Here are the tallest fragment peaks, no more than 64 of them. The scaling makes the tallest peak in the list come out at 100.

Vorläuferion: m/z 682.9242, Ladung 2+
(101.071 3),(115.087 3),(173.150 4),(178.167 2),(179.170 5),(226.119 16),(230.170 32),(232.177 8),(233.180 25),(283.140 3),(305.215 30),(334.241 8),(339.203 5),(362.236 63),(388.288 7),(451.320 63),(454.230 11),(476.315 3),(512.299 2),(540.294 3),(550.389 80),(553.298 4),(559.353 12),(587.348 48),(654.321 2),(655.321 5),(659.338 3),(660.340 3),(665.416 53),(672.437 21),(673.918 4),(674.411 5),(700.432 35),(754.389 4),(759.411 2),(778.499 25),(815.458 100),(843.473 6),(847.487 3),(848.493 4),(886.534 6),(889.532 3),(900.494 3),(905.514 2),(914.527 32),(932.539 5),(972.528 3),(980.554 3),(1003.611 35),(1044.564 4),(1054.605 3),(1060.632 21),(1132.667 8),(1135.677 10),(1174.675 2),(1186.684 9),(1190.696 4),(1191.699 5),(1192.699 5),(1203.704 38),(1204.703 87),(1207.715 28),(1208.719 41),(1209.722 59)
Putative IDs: {"[+304.2071]-GPQIDVK[+304.2071]": 0.50, "[+304.2071]-GPQLDVK[+304.2071]": 0.50}
Mass alone cannot separate the I and L versions.
Neutral mass: 1363.834 Da
Marked peaks (first sequence): 101.07 (Q immonium), 226.12 (PQ internal), 305.22 (whole tag), 334.24 (a1), 339.20 (PQI internal), 362.24 (b1), 451.32 (y1), 454.23 (PQID internal), 550.39 (y2), 553.30 (PQIDV internal), 559.35 (a3), 587.35 (b3), 665.42 (y3), 672.44 (a4), 673.92 (prec-H2O^2+), 674.41 (prec-NH3^2+), 700.43 (b4), 778.50 (y4), 815.46 (b5), 886.53 (a6), 889.53 (y5-NH3), 914.53 (b6), 1003.61 (y6)

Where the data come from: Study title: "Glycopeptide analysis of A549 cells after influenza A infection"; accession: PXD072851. Recorded for this sample: organism: Homo sapiens; influenza A virus; strain: A549; material: cells; fraction: F14. The protein sample was treated with trypsin for digestion. The experiment used HCD for fragmentation.